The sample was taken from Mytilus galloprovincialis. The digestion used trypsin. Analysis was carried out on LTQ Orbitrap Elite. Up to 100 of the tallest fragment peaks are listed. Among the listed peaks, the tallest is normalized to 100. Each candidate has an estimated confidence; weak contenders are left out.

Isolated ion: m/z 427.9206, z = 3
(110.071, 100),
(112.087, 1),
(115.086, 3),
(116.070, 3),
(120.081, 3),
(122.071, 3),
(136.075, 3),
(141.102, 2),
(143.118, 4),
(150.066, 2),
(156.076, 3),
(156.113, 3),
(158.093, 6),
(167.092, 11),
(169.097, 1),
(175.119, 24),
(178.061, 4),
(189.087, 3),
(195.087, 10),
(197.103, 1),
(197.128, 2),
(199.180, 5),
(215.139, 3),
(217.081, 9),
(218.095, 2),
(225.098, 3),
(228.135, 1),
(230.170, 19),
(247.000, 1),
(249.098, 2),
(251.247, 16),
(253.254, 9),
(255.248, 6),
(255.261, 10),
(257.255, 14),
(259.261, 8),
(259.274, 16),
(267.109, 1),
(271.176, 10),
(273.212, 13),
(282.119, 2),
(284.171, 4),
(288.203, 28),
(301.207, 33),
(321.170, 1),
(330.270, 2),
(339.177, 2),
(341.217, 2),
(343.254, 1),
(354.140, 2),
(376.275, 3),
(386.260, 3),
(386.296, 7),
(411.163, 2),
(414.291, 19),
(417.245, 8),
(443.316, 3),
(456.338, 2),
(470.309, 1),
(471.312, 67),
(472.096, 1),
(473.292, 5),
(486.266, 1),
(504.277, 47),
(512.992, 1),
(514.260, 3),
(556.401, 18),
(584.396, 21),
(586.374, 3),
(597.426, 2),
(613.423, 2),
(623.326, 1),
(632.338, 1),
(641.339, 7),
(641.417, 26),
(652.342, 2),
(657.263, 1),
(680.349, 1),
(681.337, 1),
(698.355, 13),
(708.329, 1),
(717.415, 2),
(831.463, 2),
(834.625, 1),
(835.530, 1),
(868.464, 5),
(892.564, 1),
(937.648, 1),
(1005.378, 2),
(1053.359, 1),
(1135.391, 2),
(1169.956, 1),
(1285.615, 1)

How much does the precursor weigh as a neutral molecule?
1280.740 Da, found by subtracting 1.00728 from the m/z and multiplying the difference by 3.

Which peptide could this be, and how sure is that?
(+229.16)-ALGLGHSEIR 0.99

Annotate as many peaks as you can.
110.071: imm. H
112.087: imm. R-NH3
158.093: y1-NH3
167.092: int(GH-CO)
175.119: y1
189.087: int(SE-CO)
195.087: int(GH)
197.103: int(HS-CO)
217.081: int(SE)
225.098: int(HS)
228.135: int(GLG)
230.170: tag ion
271.176: y2-NH3
273.212: a1
282.119: int(GHS)
288.203: y2
301.207: b1
321.170: y5²⁺
341.217: int(LGLG)
354.140: int(HSE)
386.296: a2
411.163: int(GHSE)
414.291: b2
417.245: y3
443.316: a3
471.312: b3
486.266: y4-H2O
504.277: y4
556.401: a4
584.396: b4
613.423: a5
623.326: y5-H2O
641.339: y5
641.417: b5
680.349: y6-H2O
698.355: y6
868.464: y8